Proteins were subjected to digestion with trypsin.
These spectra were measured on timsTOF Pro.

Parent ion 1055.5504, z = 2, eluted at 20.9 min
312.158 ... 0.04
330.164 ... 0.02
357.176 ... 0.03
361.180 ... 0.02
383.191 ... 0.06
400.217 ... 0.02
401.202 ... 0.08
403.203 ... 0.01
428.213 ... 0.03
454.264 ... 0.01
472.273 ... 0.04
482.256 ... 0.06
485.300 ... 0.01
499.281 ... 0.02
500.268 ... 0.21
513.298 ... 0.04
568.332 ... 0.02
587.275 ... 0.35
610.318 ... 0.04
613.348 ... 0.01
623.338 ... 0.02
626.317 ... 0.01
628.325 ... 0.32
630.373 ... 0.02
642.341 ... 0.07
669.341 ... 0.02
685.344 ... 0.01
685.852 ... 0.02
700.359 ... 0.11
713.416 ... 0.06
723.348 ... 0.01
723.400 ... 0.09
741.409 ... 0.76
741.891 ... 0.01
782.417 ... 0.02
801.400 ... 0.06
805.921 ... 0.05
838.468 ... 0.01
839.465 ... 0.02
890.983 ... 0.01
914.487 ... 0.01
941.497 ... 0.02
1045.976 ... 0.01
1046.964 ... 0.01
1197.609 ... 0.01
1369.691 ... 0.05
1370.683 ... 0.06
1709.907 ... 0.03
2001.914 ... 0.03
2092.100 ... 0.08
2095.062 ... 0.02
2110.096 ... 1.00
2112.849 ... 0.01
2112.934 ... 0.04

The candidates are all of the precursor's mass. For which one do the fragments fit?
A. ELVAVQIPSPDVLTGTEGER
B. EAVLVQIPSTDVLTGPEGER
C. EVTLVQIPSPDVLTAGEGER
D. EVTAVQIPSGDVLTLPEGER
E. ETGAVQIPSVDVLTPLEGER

EVTAVQIPSGDVLTLPEGER, listed as D. Matched ions (b and y): 1 for A, 2 for B, 4 for C, 18 for D and 4 for E.

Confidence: very high
Peaks accounted for:
* 361.180 = y3
* 587.275 = y5
* 700.359 = y6
* 801.400 = y7
* 914.487 = y8
* 1369.691 = y13
* 685.344 = y13^2
* 741.891 = y14^2
* 805.921 = y15^2
* 1709.907 = y16
* 890.983 = y17^2
* 941.497 = y18^2
* 330.164 = b3
* 401.202 = b4
* 500.268 = b5
* 628.325 = b6
* 741.409 = b7
* 838.468 = b8
* 312.158 = b3-H2O
* 383.191 = b4-H2O
* 482.256 = b5-H2O
* 610.318 = b6-H2O
* 723.400 = b7-H2O
* 472.273 = a5
* 713.416 = a7
* 2110.096 = precursor
* 400.217 = internal-TAVQ
* 685.852 = y13^2+i
* 1370.683 = y13+i